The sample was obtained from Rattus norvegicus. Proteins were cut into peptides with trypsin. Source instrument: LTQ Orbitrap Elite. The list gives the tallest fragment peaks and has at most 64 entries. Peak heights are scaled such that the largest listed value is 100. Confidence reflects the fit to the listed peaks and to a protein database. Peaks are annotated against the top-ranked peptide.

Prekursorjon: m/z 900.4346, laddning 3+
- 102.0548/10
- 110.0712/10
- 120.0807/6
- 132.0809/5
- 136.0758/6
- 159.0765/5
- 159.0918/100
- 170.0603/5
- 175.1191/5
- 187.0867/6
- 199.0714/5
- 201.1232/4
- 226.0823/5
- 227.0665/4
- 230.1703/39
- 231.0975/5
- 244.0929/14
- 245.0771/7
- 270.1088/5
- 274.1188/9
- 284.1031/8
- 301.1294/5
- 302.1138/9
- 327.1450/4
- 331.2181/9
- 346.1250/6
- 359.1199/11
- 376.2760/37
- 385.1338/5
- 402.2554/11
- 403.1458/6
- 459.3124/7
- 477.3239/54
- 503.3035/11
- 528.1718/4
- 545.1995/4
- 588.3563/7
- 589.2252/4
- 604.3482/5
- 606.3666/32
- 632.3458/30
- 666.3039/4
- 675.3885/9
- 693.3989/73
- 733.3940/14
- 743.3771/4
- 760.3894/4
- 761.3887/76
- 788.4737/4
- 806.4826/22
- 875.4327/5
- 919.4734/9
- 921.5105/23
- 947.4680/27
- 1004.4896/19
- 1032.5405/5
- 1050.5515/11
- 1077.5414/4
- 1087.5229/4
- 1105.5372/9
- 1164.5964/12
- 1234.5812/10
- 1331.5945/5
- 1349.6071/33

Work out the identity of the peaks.
y1 +K(tmt) (376.2760) | y2 +T (477.3239) | y3 +E (606.3666) | y4 +S (693.3989) | y5 +L (806.4826) | y6 +D (921.5105) | y7 +E (1050.5515) | y8 +N (1164.5964) | b1 +(tmt)-T (331.2181) | b2 +A (402.2554) | b3 +T (503.3035) | b4 +E (632.3458) | b5 +E (761.3887) | b6 +W (947.4680) | b7 +G (1004.4896) | b8 +T (1105.5372) | b9 +E (1234.5812) | b10 +D (1349.6071) | y2-H2O (459.3124) | y3-H2O (588.3563) | y4-H2O (675.3885) | y5-H2O (788.4737) | y7-H2O (1032.5405) | b5-H2O (743.3771) | b8-H2O (1087.5229) | b10-H2O (1331.5945) | a4 (604.3482) | a5 (733.3940) | a6 (919.4734) | a8 (1077.5414) | int. GT (159.0765) | int. LS (201.1232) | int. NE-H2O (226.0823) | int. ED-H2O (227.0665) | int. TE (231.0975) | int. NE (244.0929) | int. ED (245.0771) | int. DW-CO (274.1188) | int. WN (301.1294) | int. DW (302.1138) | int. TED (346.1250) | int. NED (359.1199) | int. GTED (403.1458) | int. EDWN (545.1995) | imm. E (102.0548) | imm. W (159.0918) | cleaved tag (230.1703)

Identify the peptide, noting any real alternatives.
(tmt)-TATEEWGTEDWNEDLSETK(tmt)
Est. probability: 0.99
Other contenders: n/a

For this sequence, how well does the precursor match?
Calculated m/z 900.4290 implies an error of +6.2 ppm.

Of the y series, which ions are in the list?
y1, y2, y3, y4, y5, y6, y7 and y8.